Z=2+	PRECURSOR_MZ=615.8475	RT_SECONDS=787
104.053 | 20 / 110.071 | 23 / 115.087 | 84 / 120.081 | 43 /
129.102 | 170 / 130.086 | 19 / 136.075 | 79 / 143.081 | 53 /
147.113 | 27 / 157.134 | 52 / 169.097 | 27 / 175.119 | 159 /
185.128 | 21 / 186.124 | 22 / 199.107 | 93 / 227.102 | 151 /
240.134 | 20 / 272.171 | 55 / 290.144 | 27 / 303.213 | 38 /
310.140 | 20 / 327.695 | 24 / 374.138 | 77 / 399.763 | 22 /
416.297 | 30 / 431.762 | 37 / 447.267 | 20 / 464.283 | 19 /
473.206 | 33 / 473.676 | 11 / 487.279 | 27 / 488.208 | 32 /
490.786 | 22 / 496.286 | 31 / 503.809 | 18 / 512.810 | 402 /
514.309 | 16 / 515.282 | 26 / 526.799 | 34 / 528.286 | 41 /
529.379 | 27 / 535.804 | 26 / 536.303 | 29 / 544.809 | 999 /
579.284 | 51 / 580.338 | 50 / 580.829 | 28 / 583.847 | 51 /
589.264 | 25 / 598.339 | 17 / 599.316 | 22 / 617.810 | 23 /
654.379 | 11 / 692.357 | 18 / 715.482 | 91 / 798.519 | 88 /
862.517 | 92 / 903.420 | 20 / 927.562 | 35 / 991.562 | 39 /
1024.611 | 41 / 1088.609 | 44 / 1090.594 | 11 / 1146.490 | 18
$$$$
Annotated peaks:
* 104.053 = immonium M
* 115.087 = a2
* 143.081 = b2
* 169.097 = internal-AP
* 175.119 = y1
* 199.107 = internal-PE-CO
* 227.102 = internal-PE
* 240.134 = b3
* 303.213 = y2
* 374.138 = internal-PEM(ox)
* 399.763 = y7-CH4SO++
* 416.297 = y3
* 431.762 = y7++
* 464.283 = y8-CH4SO++
* 473.206 = internal-PEM(ox)V
* 487.279 = y8-H2O++
* 496.286 = y8++
* 512.810 = y9-CH4SO++
* 529.379 = y4
* 535.804 = y9-H2O++
* 536.303 = y9-H2O++ M+1
* 544.809 = y9++
* 583.847 = precursor-CH4SO++
* 715.482 = y6
* 798.519 = y7-CH4SO
* 862.517 = y7
* 927.562 = y8-CH4SO
* 991.562 = y8
* 1024.611 = y9-CH4SO
* 1088.609 = y9
ID: AAPEM(ox)VSLLKR
Est. probability: 99%
PTMs: oxidation on M5
Calculated mass: 1229.6802 Da
Precursor mass error: +0.2 ppm
Source protein: Glutaryl-CoA dehydrogenase, mitochondrial (GCDH, Q92947)
Residues: 362-372
Species: Homo sapiens
Precursor neutral mass: 1229.680 Da
Order not fixed by the main ion series: V6-S7

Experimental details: Biological source: Homo sapiens. The protein sample was treated with trypsin for digestion. Acquired with HCD fragmentation.